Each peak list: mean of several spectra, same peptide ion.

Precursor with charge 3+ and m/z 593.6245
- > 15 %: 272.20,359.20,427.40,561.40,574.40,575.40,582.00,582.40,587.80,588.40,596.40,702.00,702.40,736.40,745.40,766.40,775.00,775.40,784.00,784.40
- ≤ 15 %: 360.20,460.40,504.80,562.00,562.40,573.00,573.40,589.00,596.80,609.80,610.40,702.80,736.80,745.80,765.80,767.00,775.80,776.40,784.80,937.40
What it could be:
1) VIASGTELADNM[+15.9949]TTSPR: 0.90
Explained intensity: 40% | Cleavages seen: 7 of 16 | Protein: Cytosolic sulfotransferase 1 (sult1st1, Q6PH37) | Location: 92-108 | Species: Danio rerio
Annotation:
ion	m/z
parent-18(3+)	587.80
y3	359.20
y15(2+)	784.00
y2	272.20
y5 or y10(2+)	561.40
b15-18(2+)	745.40
b14-18(2+)	702.00
y4	460.40
y9(2+)	504.80
y8	937.40
y3+i	360.20
b12(2+)	609.80

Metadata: The analysed material came from Danio rerio. Fragmentation | CID. Fragment masses are of low resolution, good to about 0.5 m/z.